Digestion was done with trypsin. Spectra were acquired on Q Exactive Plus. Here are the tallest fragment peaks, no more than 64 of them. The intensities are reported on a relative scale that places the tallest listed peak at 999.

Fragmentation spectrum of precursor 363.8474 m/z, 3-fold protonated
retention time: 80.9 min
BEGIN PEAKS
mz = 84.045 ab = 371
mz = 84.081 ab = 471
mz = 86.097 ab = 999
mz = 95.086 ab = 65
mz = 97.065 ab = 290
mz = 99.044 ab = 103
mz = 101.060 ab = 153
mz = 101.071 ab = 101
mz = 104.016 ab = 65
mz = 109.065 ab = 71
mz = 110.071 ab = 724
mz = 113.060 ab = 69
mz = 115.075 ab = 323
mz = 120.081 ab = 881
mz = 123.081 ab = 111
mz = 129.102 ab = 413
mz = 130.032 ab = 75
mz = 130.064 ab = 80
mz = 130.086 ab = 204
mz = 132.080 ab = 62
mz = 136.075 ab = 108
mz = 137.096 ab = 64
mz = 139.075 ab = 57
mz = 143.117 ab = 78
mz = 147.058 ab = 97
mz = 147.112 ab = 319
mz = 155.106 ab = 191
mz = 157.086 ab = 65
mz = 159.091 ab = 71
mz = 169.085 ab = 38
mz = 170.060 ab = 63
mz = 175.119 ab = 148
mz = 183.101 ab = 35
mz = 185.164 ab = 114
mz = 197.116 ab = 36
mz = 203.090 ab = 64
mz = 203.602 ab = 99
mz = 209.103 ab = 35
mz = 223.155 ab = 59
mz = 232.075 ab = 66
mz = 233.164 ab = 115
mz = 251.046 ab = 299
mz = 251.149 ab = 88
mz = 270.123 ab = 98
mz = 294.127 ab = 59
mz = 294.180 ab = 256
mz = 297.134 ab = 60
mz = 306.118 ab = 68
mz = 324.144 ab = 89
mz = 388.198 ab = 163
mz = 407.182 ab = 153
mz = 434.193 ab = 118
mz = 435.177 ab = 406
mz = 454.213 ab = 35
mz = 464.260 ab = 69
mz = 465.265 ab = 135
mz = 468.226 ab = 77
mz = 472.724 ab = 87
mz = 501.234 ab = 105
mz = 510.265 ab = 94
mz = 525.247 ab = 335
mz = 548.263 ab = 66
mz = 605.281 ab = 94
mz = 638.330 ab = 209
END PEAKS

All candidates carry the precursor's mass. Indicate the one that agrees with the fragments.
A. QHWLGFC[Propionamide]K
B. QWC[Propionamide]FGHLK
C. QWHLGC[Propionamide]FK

Answer: C
The matched b and y ions number 4 for A, 2 for B and 6 for C.

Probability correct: 90%
Explained peaks: immonium L/I at 86.097 | immonium F at 120.081 | immonium H at 110.071 | immonium K-NH3 at 84.081 | y1-H2O at 129.102 | b3-NH3 at 435.177 | immonium Q-NH3 at 84.045 | y4 at 525.247 | y1 at 147.112 | y2 at 294.180 | y5 at 638.330 | y1-NH3 at 130.086 | y6 2+ at 388.198 | b3-H2O at 434.193 | a1 at 101.071 | b5-NH3 at 605.281 | internal WH at 324.144 | internal HL at 251.149 | y7-NH3 2+ at 472.724 | y3 at 468.226 | immonium W at 159.091 | internal GC[Propionamide] at 232.075 | b4-NH3 at 548.263 | b2-H2O at 297.134 | internal HL-CO at 223.155